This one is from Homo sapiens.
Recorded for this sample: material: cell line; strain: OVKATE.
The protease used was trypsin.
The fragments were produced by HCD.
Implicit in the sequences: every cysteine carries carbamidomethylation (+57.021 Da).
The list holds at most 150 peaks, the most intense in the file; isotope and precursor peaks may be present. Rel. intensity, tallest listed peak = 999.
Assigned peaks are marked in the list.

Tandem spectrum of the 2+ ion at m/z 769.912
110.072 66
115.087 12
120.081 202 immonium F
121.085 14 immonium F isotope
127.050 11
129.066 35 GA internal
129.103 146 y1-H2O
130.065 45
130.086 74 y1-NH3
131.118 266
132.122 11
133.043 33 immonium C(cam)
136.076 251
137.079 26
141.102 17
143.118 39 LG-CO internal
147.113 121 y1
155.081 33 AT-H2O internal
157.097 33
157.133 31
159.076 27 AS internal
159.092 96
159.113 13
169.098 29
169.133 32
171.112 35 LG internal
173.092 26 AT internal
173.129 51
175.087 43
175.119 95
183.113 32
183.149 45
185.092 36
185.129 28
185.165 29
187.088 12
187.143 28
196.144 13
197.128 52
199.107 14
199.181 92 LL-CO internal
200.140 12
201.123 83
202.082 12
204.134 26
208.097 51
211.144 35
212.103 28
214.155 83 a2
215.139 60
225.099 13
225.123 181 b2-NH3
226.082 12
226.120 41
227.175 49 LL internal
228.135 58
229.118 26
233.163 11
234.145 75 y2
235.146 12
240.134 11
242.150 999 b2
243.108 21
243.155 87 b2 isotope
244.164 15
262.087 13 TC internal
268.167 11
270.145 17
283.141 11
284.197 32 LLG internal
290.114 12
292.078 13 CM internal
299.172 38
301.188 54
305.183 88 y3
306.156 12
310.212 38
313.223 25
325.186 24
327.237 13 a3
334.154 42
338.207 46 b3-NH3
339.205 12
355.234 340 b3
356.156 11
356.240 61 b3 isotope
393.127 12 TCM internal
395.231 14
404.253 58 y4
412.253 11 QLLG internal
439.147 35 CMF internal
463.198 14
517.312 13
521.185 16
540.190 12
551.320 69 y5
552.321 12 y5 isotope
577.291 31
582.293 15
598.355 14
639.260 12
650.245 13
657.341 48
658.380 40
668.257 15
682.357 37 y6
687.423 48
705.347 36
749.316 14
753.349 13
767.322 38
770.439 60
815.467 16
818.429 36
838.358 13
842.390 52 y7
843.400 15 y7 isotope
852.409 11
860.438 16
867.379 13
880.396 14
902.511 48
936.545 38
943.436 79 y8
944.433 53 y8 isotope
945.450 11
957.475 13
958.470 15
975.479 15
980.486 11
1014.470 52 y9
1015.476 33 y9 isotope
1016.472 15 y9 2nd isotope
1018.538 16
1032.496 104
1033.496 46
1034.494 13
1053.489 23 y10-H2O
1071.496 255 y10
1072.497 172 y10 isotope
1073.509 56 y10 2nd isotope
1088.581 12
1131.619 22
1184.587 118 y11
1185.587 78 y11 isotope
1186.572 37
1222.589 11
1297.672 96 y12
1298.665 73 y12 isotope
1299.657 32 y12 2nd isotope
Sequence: LQLLGATCMFVASK
Match confidence: 0.99
Cleavages seen: 12 of 13
Protein: G1/S-specific cyclin-D1 (CCND1, P24385)
Species: Homo sapiens
Neutral mass: 1537.809 Da
Order taken from the database: L1-Q2